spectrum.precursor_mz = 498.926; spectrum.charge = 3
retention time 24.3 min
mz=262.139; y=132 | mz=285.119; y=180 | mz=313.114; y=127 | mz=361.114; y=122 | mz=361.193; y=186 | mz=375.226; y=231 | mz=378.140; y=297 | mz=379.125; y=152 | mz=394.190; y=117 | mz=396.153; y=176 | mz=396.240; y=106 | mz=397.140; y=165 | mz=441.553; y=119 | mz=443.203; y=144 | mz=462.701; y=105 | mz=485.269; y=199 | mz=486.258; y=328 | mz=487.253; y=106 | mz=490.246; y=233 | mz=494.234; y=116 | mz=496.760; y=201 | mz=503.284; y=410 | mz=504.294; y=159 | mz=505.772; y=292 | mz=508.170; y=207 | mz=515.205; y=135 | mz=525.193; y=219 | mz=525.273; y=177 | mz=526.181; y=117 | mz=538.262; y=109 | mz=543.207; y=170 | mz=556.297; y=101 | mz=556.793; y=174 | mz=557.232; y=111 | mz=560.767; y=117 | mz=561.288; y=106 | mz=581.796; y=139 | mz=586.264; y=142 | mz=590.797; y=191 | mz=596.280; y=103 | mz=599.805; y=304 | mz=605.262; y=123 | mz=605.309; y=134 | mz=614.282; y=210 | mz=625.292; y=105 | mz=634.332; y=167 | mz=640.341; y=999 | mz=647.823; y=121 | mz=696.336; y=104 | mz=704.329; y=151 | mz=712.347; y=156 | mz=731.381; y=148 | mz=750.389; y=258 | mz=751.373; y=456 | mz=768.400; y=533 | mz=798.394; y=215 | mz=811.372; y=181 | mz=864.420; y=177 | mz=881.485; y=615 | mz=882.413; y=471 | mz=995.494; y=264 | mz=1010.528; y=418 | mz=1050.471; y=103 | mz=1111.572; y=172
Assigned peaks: 262.139 (y2 +DK), 375.226 (y3 +L), 503.284 (y4 +Q), 640.341 (y5 +H), 768.400 (y6 +Q), 881.485 (y7 +L), 1010.528 (y8 +E), 505.772 (y8^2), 1111.572 (y9 +T), 556.297 (y9^2), 590.797 (y10^2 +S[Dehydrated]), 647.823 (y11^2 +N), 614.282 (b6), 560.767 (b10^2), 485.269 (y4-18), 486.258 (y4-17), 750.389 (y6-18), 751.373 (y6-17), 496.760 (y8-18^2), 581.796 (y10-18^2), 285.119 (internal TNS[Dehydrated]), 494.234 (internal HQLD)
Putative IDs:
- VTNS[Dehydrated]TELQHQLDK	favoured
- VT[Dehydrated]NSTELQHQLDK	outside chance
Localization is not certain.
From protein: Early endosome antigen 1 (EEA1, Q15075); Taxon: Homo sapiens; Observed mass: 1493.756 Da

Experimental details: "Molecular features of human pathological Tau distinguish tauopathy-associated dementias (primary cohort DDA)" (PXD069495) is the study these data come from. Sample origin: Homo sapiens. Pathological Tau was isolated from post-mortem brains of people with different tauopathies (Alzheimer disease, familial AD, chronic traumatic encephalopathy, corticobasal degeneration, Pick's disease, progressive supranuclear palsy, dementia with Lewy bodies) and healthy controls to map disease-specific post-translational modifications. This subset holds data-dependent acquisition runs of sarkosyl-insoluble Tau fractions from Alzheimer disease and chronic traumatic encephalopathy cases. Experimental condition: material: cerebral cortex; clinical group: Alzheimer disease; extract: sarkosyl-insoluble fraction. Proteolysis: trypsin. The spectra were recorded on timsTOF Pro.